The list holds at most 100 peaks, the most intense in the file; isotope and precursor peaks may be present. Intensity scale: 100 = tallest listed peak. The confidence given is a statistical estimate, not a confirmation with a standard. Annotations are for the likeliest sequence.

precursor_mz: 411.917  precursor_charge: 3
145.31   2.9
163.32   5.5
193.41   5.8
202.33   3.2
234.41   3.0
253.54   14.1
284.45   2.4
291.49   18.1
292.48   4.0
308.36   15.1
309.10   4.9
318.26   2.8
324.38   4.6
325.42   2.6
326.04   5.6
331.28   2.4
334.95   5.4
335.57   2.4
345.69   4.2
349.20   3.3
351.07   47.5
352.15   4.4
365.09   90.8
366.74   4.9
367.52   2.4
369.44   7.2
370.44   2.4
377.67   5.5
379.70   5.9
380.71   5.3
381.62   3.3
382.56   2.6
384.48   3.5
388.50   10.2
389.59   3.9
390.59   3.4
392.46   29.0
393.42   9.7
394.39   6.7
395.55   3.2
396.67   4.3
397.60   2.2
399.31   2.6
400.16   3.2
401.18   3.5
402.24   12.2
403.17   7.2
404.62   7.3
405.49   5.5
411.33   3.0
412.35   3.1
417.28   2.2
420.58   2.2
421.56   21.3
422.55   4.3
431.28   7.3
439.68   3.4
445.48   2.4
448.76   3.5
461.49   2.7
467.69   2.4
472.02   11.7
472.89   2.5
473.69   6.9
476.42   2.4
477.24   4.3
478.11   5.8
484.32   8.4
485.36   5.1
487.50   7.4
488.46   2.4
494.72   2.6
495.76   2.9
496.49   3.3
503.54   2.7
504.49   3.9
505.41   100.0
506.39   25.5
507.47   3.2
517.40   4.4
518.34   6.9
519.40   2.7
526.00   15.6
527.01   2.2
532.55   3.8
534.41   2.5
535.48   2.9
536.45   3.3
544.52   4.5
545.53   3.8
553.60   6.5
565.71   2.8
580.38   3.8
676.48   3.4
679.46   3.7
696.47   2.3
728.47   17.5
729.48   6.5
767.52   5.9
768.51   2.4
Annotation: none
Leading candidate: no peptide assigned
Precursor neutral mass: 1232.729 Da

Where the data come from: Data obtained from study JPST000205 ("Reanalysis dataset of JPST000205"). The biological material was derived from Homo sapiens. Recorded for this sample: strain: HCT116; material: cells; health: colorectal cancer; itraq mix: metastatic clone (116, 117) vs non-metastatic parent clone (114, 115). enzyme=trypsin. Instrument | LTQ Orbitrap Velos. Fragment masses are of low resolution, good to about 0.5 m/z.